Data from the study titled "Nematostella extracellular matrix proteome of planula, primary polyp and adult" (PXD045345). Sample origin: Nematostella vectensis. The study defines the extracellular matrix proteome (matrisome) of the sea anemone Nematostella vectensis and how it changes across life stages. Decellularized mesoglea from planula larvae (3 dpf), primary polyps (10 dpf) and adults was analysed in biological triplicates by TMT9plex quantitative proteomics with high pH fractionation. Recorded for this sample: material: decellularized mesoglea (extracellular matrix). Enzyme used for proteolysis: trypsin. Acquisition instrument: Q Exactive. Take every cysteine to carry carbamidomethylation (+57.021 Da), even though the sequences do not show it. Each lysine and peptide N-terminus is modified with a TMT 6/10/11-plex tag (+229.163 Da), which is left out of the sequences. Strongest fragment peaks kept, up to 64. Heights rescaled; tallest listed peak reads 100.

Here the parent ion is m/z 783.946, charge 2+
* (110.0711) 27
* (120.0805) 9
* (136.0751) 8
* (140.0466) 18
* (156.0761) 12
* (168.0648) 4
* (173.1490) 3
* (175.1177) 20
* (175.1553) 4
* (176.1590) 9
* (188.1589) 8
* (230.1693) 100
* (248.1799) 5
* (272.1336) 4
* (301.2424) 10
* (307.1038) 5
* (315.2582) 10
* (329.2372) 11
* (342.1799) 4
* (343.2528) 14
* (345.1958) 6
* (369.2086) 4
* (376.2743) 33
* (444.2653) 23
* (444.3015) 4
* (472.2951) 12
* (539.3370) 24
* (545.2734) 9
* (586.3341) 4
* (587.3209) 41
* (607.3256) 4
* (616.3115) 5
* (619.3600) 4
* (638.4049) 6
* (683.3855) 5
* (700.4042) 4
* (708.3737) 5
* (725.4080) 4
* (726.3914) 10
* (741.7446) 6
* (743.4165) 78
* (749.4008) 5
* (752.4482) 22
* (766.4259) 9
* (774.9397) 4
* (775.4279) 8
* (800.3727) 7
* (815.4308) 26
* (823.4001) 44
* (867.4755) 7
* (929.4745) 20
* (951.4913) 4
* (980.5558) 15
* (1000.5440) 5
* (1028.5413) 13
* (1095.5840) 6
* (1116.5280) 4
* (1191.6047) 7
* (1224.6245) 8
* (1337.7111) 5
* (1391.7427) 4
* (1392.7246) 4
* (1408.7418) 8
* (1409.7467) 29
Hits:
1) LEDLDNVYK | 0.99
Modifications: only the fixed ones
Formula: C65[13C]8H117N13[15N]2O22
Calculated mass: 1565.8707 Da
Intensity explained: 47%
Bond coverage: 8 of 8
Source protein: Arachidonate 5-lipoxygenase (NEMVEDRAFT_v1g229180, A7S1H7)
Protein positions: 190-198
Stretches of unproven order: none
Interpreted peaks: 230.1693 = whole tag | 587.3209 = b3 | 376.2743 = y1 | 815.4308 = b5 | 539.3370 = y2 | 752.4482 = y4 | 929.4745 = b6 | 980.5558 = y6 | 343.2528 = b1 | 1028.5413 = b7 | 472.2951 = b2 | 315.2582 = a1 | 775.4279 = prec-NH3++ | 136.0751 = immonium Y | 1224.6245 = y8 | 1191.6047 = b8 | 867.4755 = y5 | 638.4049 = y3 | 1095.5840 = y7 | 1000.5440 = a7 | 444.3015 = a2 | 700.4042 = b4 | 774.9397 = prec-H2O++